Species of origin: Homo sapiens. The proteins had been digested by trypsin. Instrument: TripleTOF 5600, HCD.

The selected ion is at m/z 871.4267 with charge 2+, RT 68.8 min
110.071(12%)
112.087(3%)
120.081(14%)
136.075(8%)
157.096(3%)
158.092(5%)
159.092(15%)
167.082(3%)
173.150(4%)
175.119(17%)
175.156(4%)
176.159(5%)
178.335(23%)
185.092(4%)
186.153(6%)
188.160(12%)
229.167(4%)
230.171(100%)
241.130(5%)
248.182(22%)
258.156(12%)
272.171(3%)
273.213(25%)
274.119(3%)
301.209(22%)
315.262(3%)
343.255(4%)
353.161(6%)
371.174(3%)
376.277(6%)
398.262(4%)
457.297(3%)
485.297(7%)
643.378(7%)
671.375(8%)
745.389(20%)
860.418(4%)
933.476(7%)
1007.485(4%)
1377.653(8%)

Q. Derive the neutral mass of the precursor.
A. 1740.839 Da [(m/z − 1.00728) × 2].

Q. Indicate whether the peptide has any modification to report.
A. Yes, the peptide carries a TMT 6/10/11-plex tag on the N-terminus and oxidation on M12.

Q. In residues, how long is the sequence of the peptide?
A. Residue count: 13.

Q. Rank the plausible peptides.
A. (+229.16)-APSWFDTGLSEM(+15.99)R [99%]

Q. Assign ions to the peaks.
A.
* 112.09 = imm R-NH3
* 120.08 = imm F
* 158.09 = y1-NH3
* 159.09 = imm W
* 175.12 = y1
* 230.17 = intact tag
* 258.16 = y2-CH4SO
* 273.21 = a1
* 301.21 = b1
* 353.16 = internal PSW-H2O
* 371.17 = internal PSW
* 398.26 = b2
* 457.30 = a3
* 485.30 = b3
* 643.38 = a4
* 671.38 = b4
* 745.39 = y7-CH4SO
* 860.42 = y8-CH4SO
* 933.48 = b6
* 1007.49 = y9-CH4SO
* 1377.65 = y12-CH4SO

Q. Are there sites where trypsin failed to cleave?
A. No missed sites.

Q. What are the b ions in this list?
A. b1, b2, b3, b4 and b6.